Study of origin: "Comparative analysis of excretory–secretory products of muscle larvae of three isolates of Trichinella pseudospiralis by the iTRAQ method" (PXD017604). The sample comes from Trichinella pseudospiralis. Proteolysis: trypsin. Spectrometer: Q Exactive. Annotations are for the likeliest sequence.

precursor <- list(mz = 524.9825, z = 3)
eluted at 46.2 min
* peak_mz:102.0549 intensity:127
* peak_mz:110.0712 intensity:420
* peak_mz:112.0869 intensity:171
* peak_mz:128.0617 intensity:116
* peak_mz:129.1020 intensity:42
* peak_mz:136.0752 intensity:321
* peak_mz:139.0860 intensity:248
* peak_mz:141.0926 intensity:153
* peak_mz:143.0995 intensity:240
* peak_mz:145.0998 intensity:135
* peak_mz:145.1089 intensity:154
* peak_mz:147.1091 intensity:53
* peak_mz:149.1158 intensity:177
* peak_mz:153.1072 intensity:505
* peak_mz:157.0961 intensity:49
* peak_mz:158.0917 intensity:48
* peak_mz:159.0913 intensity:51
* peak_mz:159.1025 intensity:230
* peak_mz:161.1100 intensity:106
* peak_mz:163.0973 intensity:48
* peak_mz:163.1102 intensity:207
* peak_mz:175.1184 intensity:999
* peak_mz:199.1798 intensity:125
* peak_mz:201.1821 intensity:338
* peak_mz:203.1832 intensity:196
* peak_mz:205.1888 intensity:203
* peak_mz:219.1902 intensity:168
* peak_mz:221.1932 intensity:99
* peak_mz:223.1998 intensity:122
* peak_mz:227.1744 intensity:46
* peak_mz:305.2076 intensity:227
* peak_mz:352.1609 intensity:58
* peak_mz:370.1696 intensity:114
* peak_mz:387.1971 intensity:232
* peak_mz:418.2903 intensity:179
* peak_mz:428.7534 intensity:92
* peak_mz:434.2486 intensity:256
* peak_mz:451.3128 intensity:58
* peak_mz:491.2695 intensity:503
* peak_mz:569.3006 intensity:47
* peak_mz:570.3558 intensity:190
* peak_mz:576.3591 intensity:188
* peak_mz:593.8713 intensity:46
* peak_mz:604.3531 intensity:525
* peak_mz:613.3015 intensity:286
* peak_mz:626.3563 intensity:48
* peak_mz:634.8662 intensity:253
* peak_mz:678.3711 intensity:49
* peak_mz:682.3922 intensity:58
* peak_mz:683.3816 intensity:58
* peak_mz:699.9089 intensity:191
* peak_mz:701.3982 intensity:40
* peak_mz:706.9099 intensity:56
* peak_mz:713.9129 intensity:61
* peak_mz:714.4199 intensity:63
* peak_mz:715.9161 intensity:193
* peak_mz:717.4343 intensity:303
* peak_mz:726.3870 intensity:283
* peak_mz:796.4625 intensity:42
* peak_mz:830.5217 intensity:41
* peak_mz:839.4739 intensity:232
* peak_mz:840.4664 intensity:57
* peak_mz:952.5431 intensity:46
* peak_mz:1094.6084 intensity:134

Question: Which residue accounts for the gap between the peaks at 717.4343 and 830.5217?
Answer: The step is 113.0874; leucine or isoleucine (L/I) has residue mass 113.0841 and matches it.

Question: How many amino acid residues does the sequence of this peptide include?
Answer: 11 residues long.

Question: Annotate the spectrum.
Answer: y1 = 175.1184, y3 = 387.1971, y7++ = 428.7534, y10++ = 570.3558, b1 = 434.2486, b2 = 491.2695, b3 = 604.3531, b4 = 717.4343, b5 = 830.5217, b8++ = 593.8713, b10++ = 699.9089, y1-NH3 = 158.0917, y3-NH3 = 370.1696, y5-NH3 = 613.3015, y6-NH3 = 726.3870, y7-NH3 = 839.4739, y8-NH3 = 952.5431, a3 = 576.3591, internal-LL-CO = 199.1798, internal-LL = 227.1744, imm. E = 102.0549, imm. R-NH3 = 112.0869, whole tag = 305.2076

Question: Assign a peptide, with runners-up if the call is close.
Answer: [iTRAQ8plex]-EGLLLLSRPDR
Confidence: 99%

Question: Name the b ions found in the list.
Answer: b1, b2, b3, b4, b5, b8 and b10.